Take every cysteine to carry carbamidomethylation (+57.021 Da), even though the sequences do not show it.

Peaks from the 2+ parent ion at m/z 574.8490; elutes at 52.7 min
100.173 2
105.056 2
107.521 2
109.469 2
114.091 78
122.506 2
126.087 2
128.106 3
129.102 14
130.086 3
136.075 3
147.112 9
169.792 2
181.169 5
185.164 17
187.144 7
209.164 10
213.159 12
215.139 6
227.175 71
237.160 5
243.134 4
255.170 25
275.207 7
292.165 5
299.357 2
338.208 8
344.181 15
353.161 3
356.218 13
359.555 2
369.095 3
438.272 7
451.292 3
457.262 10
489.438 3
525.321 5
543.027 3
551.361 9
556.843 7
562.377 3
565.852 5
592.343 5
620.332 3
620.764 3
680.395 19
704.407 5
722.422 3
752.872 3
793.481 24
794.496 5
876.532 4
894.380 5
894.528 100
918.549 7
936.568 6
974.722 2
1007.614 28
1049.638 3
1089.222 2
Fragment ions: y1 at 147.112, y2 at 275.207, y3 at 438.272, y4 at 551.361, y5 at 680.395, y6 at 793.481, y7 at 894.528, y8 at 1007.614, b2 at 255.170, b3 at 356.218, y1-H2O at 129.102, y1-NH3 at 130.086, b2-H2O at 237.160, b3-H2O at 338.208, b4-H2O at 451.292, a1 at 114.091, a2 at 227.175, internal LT-CO at 187.144, internal LT at 215.139, internal LE at 243.134, internal YK at 292.165, internal TLE at 344.181, internal LTLE at 457.262, immonium Y at 136.075
Call: (ac)-VLTLELYKK
Match confidence: 0.99
Error: -1.6 ppm | Protein match: Creatine kinase M-type (CKM, P06732) | Order not fixed by the main ion series: none

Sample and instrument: The specimen is from Homo sapiens. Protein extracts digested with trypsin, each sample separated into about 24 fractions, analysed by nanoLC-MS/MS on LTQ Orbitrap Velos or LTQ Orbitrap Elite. The proteins had been digested by trypsin. Method used for fragmentation: HCD.